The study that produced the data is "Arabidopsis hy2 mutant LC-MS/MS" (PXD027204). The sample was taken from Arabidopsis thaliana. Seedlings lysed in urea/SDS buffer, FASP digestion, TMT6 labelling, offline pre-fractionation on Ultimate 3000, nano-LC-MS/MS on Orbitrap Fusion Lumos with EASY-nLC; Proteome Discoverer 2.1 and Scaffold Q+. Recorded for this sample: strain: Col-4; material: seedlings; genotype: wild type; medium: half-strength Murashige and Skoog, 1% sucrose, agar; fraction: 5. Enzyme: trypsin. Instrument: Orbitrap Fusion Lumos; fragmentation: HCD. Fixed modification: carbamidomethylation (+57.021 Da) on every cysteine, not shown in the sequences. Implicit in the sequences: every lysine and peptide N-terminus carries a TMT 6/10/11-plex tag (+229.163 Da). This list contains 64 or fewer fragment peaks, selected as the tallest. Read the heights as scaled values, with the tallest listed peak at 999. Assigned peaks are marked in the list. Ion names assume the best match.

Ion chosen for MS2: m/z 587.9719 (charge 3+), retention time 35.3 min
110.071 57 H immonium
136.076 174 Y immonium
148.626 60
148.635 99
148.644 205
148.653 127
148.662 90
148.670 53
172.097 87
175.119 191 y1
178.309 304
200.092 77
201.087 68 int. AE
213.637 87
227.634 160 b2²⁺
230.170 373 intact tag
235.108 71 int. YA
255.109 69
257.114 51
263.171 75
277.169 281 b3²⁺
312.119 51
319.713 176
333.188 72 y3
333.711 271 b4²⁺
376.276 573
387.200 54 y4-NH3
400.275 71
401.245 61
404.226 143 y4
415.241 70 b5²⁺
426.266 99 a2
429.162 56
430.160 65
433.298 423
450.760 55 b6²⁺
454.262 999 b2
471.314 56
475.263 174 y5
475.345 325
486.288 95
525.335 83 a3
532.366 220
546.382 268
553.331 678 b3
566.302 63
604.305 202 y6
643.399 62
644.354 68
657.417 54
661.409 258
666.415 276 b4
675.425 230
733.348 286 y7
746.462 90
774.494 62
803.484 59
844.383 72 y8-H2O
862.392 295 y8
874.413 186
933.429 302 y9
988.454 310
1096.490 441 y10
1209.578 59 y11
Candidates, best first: {"SHVIYAEEEAAGTR": "99%"}
Precursor error: +2.4 ppm
Intensity explained: 53%